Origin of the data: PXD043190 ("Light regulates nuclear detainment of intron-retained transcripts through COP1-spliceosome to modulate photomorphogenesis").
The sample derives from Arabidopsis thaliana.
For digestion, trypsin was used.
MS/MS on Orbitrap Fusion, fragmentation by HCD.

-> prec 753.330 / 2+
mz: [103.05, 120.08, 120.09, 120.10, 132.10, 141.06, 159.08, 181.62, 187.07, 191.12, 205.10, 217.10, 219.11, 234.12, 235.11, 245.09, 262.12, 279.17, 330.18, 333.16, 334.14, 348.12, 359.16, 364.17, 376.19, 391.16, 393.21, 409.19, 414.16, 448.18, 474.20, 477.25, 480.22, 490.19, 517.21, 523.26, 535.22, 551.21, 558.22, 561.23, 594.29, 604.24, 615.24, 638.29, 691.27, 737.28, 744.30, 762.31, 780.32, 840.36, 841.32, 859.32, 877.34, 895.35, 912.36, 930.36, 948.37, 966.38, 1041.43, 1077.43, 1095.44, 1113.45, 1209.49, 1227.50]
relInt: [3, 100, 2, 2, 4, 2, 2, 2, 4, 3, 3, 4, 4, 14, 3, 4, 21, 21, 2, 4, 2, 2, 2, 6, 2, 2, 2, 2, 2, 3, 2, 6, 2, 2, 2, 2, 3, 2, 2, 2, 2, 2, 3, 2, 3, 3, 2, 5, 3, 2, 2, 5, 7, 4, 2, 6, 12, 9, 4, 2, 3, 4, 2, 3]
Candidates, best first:
* ADFGGSSDGTAFNFL: 99%
Chemical formula: C67H92N16O24; Theoretical neutral mass: 1504.6470 Da; Explained intensity: 74%; Bond coverage: 11 of 14; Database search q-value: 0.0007; Neutral mass: 1504.645 Da; Specificity: one end was not made by the enzyme; Order taken from the database: A1-D2, S7-D8, G9-T10
Ion assignments: 132.10 [y1]; 279.17 [y2]; 393.21 [y3]; 187.07 [b2]; 334.14 [b3]; 391.16 [b4]; 448.18 [b5]; 535.22 [b6]; 737.28 [b8]; 895.35 [b10]; 966.38 [b11]; 1113.45 [b12]; 1227.50 [b13]; 376.19 [y3-NH3]; 523.26 [y4-NH3]; 594.29 [y5-NH3]; 517.21 [b6-H2O]; 604.24 [b7-H2O]; 877.34 [b10-H2O]; 948.37 [b11-H2O]; 1095.44 [b12-H2O]; 1209.49 [b13-H2O]; 159.08 [a2]; 191.12 [internal AF-CO]; 205.10 [internal FG]; 219.11 [internal AF]; 234.12 [internal FN-CO]; 262.12 [internal FN]; 333.16 [internal AFN]; 409.19 [internal FNF]; 480.22 [internal AFNF]; 120.08 [imm F]